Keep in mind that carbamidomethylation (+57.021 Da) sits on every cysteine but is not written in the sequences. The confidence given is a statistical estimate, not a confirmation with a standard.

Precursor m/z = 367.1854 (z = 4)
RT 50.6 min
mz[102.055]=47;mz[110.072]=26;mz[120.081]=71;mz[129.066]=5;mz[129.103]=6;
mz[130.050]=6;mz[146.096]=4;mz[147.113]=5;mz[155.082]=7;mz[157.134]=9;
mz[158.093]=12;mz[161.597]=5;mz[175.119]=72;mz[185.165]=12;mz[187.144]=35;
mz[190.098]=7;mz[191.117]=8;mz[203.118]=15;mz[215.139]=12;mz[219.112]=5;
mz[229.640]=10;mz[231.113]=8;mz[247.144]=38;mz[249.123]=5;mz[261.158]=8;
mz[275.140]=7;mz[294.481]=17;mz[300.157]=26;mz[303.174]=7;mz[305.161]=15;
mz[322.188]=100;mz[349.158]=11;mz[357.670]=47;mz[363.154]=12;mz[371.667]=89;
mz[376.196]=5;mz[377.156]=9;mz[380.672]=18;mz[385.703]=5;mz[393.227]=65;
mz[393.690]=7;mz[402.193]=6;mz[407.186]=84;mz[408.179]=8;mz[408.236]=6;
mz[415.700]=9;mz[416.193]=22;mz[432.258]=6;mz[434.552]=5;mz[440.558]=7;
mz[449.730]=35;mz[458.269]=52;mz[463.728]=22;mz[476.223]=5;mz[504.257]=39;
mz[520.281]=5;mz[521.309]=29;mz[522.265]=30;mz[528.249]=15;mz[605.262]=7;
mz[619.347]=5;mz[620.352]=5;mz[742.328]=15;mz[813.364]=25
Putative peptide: EQHVEHAIEAFR
How sure: confident
Lower-ranked matches: none found
Modifications: none; Mass error: +1.0 ppm; Precursor neutral mass: 1464.712 Da
Fragment assignments:
mz,ion
102.055,a1
110.072,imm H
120.081,imm F
158.093,y1-NH3
161.597,y2++
175.119,y1
191.117,internal-AF-CO
219.112,internal-AF
305.161,y2-NH3
322.188,y2
371.667,b6-H2O++
376.196,y3-NH3
377.156,b3-H2O
380.672,b6++
393.227,y3
407.186,b7-H2O++
416.193,b7++
463.728,b8-H2O++
476.223,b4-H2O
504.257,y4-H2O
522.265,y4
528.249,b9-H2O++
605.262,b5-H2O
742.328,b6-H2O
813.364,b7-H2O

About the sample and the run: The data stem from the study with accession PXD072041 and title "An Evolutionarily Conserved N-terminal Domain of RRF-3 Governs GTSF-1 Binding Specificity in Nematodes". The study's record names Caenorhabditis briggsae and Pristionchus pacificus. The sample: material: whole animals (gravid adults); genotype: wild type; treatment: IgG control (rabbit IgG); time: adult; extract: immunoprecipitation. The peptides result from digestion with trypsin. MS/MS on Q Exactive Plus, fragmentation by HCD.